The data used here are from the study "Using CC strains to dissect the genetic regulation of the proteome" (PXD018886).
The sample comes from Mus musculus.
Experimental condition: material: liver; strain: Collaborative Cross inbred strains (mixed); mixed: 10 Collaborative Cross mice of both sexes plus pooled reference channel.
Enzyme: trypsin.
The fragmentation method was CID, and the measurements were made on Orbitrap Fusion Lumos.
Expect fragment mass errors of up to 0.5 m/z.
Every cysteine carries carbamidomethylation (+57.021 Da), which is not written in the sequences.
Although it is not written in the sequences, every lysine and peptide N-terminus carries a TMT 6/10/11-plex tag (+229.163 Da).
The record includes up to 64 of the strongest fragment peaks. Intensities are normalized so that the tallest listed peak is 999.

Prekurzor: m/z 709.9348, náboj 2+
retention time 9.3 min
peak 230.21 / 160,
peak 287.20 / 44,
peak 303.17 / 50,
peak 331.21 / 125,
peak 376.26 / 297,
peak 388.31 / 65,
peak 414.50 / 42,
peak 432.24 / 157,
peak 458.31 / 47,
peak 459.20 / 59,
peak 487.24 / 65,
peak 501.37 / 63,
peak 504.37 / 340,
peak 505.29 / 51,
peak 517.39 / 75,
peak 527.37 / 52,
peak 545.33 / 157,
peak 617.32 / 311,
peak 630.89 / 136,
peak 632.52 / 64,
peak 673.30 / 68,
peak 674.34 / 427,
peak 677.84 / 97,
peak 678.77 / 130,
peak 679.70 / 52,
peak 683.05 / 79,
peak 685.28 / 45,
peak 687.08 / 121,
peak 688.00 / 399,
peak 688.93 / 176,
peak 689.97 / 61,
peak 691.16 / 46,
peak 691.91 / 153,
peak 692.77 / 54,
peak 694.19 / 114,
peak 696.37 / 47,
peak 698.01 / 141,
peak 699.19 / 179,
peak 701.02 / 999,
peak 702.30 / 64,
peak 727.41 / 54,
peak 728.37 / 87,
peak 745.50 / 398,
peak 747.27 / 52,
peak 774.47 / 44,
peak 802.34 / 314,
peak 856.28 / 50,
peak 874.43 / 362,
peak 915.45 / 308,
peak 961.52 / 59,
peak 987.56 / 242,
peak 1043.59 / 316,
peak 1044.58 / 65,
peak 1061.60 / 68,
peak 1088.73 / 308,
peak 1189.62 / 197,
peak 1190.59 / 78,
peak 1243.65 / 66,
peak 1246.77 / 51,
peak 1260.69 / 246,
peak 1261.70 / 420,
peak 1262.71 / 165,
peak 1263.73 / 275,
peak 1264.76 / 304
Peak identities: 376.26 (y1) | 504.37 (y2) | 617.32 (y3) | 745.50 (y4) | 874.43 (y5) | 987.56 (y6) | 1088.73 (y7) | 331.21 (b1) | 432.24 (b2) | 545.33 (b3) | 674.34 (b4) | 802.34 (b5) | 915.45 (b6) | 1043.59 (b7) | 487.24 (y2-NH3) | 727.41 (y4-H2O) | 728.37 (y4-NH3) | 527.37 (b3-H2O) | 303.17 (a1) | 517.39 (a3) | 774.47 (a5) | 701.02 (parent-H2O(2+)) | 505.29 (y2 isotope) | 1044.58 (b7 isotope)
Best candidate: TTLEQLQK
Est. probability: 99%
Could also be: none in contention
Mods: only the fixed ones | Calculated mass: 1417.8546 Da | Intensity explained: 54% | Protein's organism: Mus musculus | Cleavage: one end was not made by the enzyme